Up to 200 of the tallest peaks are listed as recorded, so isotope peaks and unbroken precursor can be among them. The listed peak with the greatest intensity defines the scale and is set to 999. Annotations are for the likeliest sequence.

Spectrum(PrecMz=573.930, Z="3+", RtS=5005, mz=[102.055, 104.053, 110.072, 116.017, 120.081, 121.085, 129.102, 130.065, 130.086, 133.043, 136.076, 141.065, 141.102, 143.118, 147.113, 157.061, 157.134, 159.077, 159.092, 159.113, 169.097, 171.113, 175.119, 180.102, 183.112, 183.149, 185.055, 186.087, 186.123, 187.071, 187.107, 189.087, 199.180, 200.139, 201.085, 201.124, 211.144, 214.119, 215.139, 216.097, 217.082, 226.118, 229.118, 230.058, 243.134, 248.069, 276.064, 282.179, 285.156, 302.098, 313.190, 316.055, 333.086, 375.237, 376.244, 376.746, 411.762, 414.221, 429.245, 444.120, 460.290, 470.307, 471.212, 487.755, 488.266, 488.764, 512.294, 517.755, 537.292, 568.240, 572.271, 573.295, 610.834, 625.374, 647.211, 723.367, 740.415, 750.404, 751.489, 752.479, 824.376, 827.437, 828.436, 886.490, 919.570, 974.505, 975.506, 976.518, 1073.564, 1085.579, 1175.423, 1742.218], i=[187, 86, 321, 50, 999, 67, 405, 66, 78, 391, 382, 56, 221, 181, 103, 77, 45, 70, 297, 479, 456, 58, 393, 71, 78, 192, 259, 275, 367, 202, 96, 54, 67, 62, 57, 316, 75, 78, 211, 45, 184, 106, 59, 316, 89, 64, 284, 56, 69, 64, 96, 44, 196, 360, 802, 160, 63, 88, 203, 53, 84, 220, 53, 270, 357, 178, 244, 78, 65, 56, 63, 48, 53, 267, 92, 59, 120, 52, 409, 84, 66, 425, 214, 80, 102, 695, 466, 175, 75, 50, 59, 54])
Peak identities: 175.12 [y1 +R], 375.24 [y3 +SL], 512.29 [y4 +H], 625.37 [y5 +L], 313.19 [y5^2+], 740.42 [y6 +D], 827.44 [y7 +S], 414.22 [y7^2+], 974.51 [y8 +F], 487.76 [y8^2+], 1073.56 [y9 +V], 537.29 [y9^2+], 276.06 [b2 +C(cam)D], 333.09 [b3 +G], 647.21 [b6 +EAN], 723.37 [y6-NH3], 444.12 [b4-H2O], 133.04 [a1], 248.07 [a2], 285.16 [internal-ANV], 302.10 [internal-DGE], 102.06 [imm E], 110.07 [imm H], 120.08 [imm F], 121.09 [imm F iso1], 828.44 [y7 iso1], 975.51 [y8 iso1]
Call: C(cam)DGEANVFSDLHSLR
Estimated confidence: confident, 99%
Also possible: none found
Modified residues: carbamidomethylation on C1
Elemental formula: C71H110N22O26S
Calculated monoisotopic mass: 1718.7682 Da
Explained intensity: 40%
Backbone bonds with an ion: 10 of 14
Source protein: LINE-1 type transposase domain-containing protein 1 (L1td1, Q587J6)
Species: Mus musculus
Measured neutral mass: 1718.768 Da

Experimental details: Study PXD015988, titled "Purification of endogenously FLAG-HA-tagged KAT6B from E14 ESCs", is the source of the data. The sample material stems from Mus musculus. Sample details: strain: E14 embryonic stem cells; material: nuclear extract; genotype: endogenous N-terminal FLAG-HA-tagged Kat6b; treatment: FLAG affinity purification, bait KAT6B; extract: anti-FLAG pull-down eluate, in-gel trypsin digest. The proteins had been digested by trypsin. The spectra come from Orbitrap Fusion Lumos, and fragmentation was by HCD.